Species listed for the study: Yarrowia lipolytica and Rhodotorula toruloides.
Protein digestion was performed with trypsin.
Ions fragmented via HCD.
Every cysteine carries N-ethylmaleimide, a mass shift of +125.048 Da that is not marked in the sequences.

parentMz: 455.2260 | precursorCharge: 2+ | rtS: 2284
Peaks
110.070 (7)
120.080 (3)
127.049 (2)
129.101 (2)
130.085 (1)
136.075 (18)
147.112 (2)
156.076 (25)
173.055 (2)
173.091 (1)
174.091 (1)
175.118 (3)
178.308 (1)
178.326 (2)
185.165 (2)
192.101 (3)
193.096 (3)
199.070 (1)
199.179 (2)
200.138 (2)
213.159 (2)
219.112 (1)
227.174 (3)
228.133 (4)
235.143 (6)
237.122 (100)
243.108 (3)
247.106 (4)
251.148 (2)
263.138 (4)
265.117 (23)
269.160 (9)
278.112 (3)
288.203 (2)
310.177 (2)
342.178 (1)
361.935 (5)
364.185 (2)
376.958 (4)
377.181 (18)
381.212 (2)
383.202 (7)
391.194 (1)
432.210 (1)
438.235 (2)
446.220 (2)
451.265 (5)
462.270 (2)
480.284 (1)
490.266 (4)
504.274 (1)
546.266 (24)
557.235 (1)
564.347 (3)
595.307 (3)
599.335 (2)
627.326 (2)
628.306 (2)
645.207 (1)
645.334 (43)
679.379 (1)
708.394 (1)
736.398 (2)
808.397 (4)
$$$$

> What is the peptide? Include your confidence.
{"TYVYNLH": "99%"}

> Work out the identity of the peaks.
imm. H 110.070 | imm. Y 136.075 | y1 156.076 | int. NL-CO 200.138 | int. NL 228.133 | int. YV-CO 235.143 | a2 237.122 | b2-H2O 247.106 | y2-H2O 251.148 | int. YV 263.138 | b2 265.117 | y2 269.160 | int. YN 278.112 | b3 364.185 | int. VYN 377.181 | y3 383.202 | int. YNL 391.194 | precursor-H2O 2+ 446.220 | int. VYNL 490.266 | y4 546.266 | y5-NH3 628.306 | y5 645.334 | y6 808.397

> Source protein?
Chromatin-remodeling ATPase INO80 (RHTO0S_08e01530g, A0A061B1S4, Rhodotorula toruloides), residues 129 to 135 (not unique: other genes encoding it, 2).

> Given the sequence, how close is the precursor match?
Error in ppm: -1.9 (calculated m/z 455.2269).

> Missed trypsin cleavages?
Count: 0.

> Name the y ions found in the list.
y1, y2, y3, y4, y5 and y6.